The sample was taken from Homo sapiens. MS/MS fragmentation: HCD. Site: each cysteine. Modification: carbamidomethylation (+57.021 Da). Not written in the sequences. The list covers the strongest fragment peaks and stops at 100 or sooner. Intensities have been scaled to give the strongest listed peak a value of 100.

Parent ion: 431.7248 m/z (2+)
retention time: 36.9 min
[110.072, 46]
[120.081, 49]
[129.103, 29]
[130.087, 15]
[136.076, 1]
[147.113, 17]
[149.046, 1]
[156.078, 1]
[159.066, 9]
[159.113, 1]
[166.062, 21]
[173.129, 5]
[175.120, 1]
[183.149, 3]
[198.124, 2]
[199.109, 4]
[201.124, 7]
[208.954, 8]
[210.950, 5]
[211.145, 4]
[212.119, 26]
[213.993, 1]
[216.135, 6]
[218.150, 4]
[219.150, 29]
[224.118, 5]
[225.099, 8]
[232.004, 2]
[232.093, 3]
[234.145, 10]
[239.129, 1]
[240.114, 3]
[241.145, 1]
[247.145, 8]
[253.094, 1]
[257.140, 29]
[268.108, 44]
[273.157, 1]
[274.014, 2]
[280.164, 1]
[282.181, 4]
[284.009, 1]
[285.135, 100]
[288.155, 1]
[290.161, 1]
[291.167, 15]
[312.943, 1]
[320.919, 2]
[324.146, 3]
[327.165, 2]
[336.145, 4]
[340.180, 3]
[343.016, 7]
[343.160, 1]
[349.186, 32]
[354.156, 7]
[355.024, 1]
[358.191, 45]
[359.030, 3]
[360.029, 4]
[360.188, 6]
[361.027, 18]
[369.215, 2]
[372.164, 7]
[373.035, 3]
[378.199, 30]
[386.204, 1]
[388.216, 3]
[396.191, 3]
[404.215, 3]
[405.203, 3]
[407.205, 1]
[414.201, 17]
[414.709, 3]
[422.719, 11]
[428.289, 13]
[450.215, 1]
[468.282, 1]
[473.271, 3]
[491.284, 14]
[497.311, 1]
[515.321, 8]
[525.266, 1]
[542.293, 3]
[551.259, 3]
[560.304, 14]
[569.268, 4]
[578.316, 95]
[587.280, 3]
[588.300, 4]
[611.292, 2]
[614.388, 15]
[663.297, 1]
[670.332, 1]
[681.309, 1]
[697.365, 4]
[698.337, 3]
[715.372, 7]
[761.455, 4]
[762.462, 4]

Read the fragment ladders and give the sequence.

Neutral mass 861.435 Da (precursor m/z 431.7248, 2+).

y series, reading in from the C-terminus, initial value water plus a proton (19.018):
y1 147.113: +128.095 = K
y2 234.145: +87.032 = S
y3 291.167: +57.022 = G
y4 378.199: +87.032 = S
y5 491.284: +113.085 = L/I
y6 578.316: +87.032 = S
y7 715.372: +137.056 = H
Remaining mass between the last y ion and MH+: 147.07 = F

b series, N-terminal end first, starting from the mass of a proton (1.007):
b2 285.135: +284.128 = possibly F + H (order not shown)
b3 372.164: +87.029 = S

The peptide matched here is FHSLSGSK; its mass is calculated as 861.434 Da. The mass differences alone cannot distinguish L from I.

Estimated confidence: near certain
Fragment matches: b2 285.135 | y6 578.316 | immonium F 120.081 | immonium H 110.072 | y7 2+ 358.191 | y7-H2O 2+ 349.186 | y4 378.199 | y1-H2O 129.103 | a2 257.140 | y1 147.113 | y3 291.167 | y1-NH3 130.087 | y5 491.284 | y6-H2O 560.304 | precursor-H2O 2+ 422.719 | y2 234.145 | int. HS 225.099 | b3-H2O 354.156 | b3 372.164 | int. SL 201.124 | y7 715.372 | y2-H2O 216.135 | y4-H2O 360.188 | int. SL-CO 173.129 | y7-H2O 697.365 | int. SGS 232.093 | y5-H2O 473.271 | b6-H2O 611.292 | int. SLS 288.155 | y3-H2O 273.157